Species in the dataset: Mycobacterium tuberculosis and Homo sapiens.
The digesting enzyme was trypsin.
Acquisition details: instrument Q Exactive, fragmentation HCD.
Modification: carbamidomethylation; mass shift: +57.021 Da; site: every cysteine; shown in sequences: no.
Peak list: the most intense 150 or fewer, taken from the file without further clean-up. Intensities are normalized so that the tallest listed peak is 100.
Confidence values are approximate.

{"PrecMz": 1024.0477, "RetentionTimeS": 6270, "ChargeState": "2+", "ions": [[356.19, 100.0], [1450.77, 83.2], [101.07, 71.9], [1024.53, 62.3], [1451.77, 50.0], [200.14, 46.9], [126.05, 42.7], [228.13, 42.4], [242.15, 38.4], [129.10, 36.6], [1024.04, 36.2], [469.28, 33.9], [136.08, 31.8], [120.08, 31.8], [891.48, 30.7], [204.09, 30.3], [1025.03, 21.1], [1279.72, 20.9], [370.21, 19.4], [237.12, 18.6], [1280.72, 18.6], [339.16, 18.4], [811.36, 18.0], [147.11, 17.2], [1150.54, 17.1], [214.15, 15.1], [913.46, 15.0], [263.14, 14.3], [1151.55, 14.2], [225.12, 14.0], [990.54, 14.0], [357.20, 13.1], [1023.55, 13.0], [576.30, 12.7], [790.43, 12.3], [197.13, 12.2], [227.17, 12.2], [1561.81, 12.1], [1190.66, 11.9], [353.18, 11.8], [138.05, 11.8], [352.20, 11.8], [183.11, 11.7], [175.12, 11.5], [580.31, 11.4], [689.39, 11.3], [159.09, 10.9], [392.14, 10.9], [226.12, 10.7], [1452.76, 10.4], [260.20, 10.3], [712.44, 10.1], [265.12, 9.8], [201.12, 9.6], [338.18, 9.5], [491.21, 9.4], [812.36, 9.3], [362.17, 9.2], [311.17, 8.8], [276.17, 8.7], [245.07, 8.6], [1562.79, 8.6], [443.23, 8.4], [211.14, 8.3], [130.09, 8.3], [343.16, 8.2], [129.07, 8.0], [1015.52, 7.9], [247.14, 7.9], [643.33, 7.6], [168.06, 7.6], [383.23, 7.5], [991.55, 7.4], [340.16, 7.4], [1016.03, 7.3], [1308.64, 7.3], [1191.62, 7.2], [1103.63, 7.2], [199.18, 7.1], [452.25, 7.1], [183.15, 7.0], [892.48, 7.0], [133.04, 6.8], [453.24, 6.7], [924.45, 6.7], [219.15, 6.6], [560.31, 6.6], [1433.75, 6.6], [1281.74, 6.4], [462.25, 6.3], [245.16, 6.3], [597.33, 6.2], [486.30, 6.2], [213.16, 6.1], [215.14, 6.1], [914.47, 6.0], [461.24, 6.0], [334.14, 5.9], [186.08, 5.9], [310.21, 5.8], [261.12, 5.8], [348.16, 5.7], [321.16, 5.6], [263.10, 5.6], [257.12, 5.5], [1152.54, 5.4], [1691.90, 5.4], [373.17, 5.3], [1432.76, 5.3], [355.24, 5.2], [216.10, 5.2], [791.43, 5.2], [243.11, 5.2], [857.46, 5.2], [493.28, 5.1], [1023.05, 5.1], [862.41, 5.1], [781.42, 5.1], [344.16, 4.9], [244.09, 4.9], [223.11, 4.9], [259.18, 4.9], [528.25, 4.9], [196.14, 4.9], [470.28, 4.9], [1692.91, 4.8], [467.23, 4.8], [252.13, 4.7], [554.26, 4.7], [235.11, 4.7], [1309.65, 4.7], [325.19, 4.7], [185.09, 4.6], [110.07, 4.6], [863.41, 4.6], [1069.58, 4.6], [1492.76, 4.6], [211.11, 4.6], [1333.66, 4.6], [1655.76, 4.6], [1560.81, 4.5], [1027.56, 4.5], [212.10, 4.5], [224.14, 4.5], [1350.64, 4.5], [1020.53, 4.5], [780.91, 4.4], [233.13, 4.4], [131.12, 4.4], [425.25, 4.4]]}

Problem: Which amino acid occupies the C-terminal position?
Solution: Lysine (K)

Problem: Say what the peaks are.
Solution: 147.11 is y1+, 260.20 is y2+, 462.25 is y4+, 576.30 is y5+, 689.39 is y6+, 790.43 is y7+, 891.48 is y8+, 990.54 is y9+, 1103.63 is y10+, 1190.66 is y11+, 1450.77 is y13+, 1691.90 is y15+, 228.13 is b2+, 356.19 is b3+, 469.28 is b4+, 597.33 is b5+, 857.46 is b7+, 129.10 is y1-H2O+, 130.09 is y1-NH3+, 1432.76 is y13-H2O+, 1433.75 is y13-NH3+, 1560.81 is y14-H2O+, 1561.81 is y14-NH3+, 780.91 is y14-H2O++, 781.42 is y14-NH3++, 211.11 is b2-NH3+, 338.18 is b3-H2O+, 339.16 is b3-NH3+, 452.25 is b4-NH3+, 580.31 is b5-NH3+, 200.14 is a2+, 183.11 is internal-SL-H2O, 197.13 is internal-TL-H2O, 201.12 is internal-SL, 213.16 is internal-LV, 214.15 is internal-LQ-CO, 215.14 is internal-TL, 226.12 is internal-QP, 233.13 is internal-PY-CO, 242.15 is internal-LQ, 261.12 is internal-PY, 348.16 is internal-PYS, 355.24 is internal-LQL, 370.21 is internal-QLQ, 461.24 is internal-PYSL, 560.31 is internal-PYSLV, 101.07 is immonium Q, 136.08 is immonium Y, 357.20 is b3+ 13C, 470.28 is b4+ 13C, 791.43 is y7+ 13C, 892.48 is y8+ 13C, 991.55 is y9+ 13C, 1451.77 is y13+ 13C, 1692.91 is y15+ 13C

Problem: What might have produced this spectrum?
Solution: NLQLQPYSLVTTLNSDLK
Posterior probability: 99%
Competing matches: nothing close

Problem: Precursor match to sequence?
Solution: Theoretical m/z 1024.0571; mass error -9.2 ppm.

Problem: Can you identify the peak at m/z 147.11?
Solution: m/z 147.11 is due to y1+, that is, the last residue (K), charge 1+.